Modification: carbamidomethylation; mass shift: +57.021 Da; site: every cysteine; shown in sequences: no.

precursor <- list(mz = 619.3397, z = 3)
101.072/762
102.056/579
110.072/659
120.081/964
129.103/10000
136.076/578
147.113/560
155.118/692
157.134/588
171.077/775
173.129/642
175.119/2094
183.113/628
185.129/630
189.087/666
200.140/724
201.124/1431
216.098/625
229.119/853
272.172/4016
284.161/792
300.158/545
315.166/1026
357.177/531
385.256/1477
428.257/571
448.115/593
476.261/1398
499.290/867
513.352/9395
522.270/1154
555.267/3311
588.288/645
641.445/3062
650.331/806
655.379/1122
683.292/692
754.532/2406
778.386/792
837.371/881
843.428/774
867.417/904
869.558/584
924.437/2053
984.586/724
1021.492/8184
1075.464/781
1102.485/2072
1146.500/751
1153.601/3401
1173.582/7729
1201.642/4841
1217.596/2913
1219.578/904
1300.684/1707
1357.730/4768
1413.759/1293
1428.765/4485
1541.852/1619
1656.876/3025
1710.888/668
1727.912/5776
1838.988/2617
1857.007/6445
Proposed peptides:
#1 KADLAGVGCDDIKPLRK [99%]
PTMs: only the fixed ones; Calculated monoisotopic mass: 1854.9986 Da; Explained intensity: 46%; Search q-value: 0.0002; Protein's organism: Trypanosoma brucei; Residues the ladder does not order: G6-V7, G8-C9, P14-R16
Peak identities: 129.103 y1-H2O, 147.113 y1, 183.113 b2-NH3, 200.140 b2, 300.158 internal ADL, 315.166 b3, 357.177 internal DLAG, 448.115 internal GCDD, 499.290 b5, 513.352 y4, 641.445 y5, 655.379 b7, 754.532 y6, 869.558 y7, 984.586 y8, 1102.485 b11, 1201.642 y10, 1357.730 y12, 1428.765 y13, 1541.852 y14, 1656.876 y15, 1710.888 y16-NH3, 1727.912 y16

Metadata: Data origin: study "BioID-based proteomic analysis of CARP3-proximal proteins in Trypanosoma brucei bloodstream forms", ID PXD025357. Sample species: Trypanosoma brucei. Experimental condition: material: cells; time: bloodstream form. Proteolytic enzyme: trypsin. Source instrument: Q Exactive. Processing: isotope clusters collapsed and converted to charge 1; other peaks left as measured.